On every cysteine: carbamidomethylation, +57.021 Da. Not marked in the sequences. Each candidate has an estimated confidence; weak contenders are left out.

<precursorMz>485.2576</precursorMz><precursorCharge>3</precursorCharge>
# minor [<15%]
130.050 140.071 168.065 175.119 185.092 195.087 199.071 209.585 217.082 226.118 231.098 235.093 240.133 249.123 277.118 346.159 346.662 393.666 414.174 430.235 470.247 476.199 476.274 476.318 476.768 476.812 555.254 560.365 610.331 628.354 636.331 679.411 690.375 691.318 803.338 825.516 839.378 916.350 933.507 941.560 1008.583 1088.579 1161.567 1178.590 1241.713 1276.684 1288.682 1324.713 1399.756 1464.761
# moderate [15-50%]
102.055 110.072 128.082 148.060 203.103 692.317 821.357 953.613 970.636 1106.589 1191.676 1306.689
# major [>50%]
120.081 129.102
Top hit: FKRKHKKDISE, carrying a calcium ion in place of two protons (+37.947 Da) at an undetermined site (90%)
Source protein: Heat shock cognate 71 kDa protein (HSPA8, P11142)
Neutral mass: 1452.751 Da
Identified fragments: imm E = 102.055; imm H = 110.072; imm F = 120.081; y1-H2O = 130.050; y1 = 148.060; y2-H2O = 217.082; y2 = 235.093; b4 = 560.365; b9 2+ = 610.331; b5-H2O = 679.411; b6 = 825.516; b7 = 953.613; b8-H2O = 1088.579; b8 = 1106.589; y9-NH3 = 1161.567; y9 = 1178.590; b10-H2O = 1288.682; b10 = 1306.689

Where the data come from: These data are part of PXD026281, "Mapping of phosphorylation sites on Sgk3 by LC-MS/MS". Sample origin: Homo sapiens. The sample: strain: HEK 293T cells (expression host); material: purified recombinant Sgk3 protein; extract: GluC digest. Cleavage enzyme: Glu-C. Analysis was carried out on Q Exactive. Charge deconvolution was applied to those fragments whose charge was readable.